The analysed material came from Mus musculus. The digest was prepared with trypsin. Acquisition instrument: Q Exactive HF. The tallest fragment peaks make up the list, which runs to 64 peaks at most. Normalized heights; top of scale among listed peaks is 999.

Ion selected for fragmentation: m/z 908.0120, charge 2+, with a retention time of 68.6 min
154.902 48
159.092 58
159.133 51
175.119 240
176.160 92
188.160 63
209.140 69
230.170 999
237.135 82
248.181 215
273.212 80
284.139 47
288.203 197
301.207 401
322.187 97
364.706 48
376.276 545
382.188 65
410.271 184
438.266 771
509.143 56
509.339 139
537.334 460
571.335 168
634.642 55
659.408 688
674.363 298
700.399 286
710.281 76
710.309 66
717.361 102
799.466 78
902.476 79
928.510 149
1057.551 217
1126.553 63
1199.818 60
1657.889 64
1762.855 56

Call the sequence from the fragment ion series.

Given a precursor m/z of 908.0120 and a charge of 2+, the neutral mass equals 1814.009 Da.

b ladder as read from the N-terminus, with a proton (1.007) as the base:
b1 301.207: +300.200 = A with the terminal +229.16
b2 438.266: +137.059 = H
b3 537.334: +99.068 = V
b4 700.399: +163.065 = Y
b5 799.466: +99.067 = V
b6 928.510: +129.044 = E
b7 1057.551: +129.041 = E
Beyond the last b ion, up to the whole peptide (MH+, less water): 739.46 = a gap (residues unknown)

What the steps support is [+229.1629]-AHVYVEE[gap 739.46]; they leave the rest open.

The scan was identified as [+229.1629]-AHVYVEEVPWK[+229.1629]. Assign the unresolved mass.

Gap 739.46 -> VPWK[+229.1629] (739.458)
Its calculated mass is 1814.013 Da, and the precursor gives 1814.009.

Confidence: very high
Fragment ions: Imm-W at 159.092, internal-HV-CO at 209.140, intact tag at 230.170, internal-HV at 237.135, a1 at 273.212, internal-PW at 284.139, b1 at 301.207, y1 at 376.276, a2 at 410.271, b2 at 438.266, a3 at 509.339, b3 at 537.334, y3 at 659.408, b4 at 700.399, b5 at 799.466, b6 at 928.510, b7 at 1057.551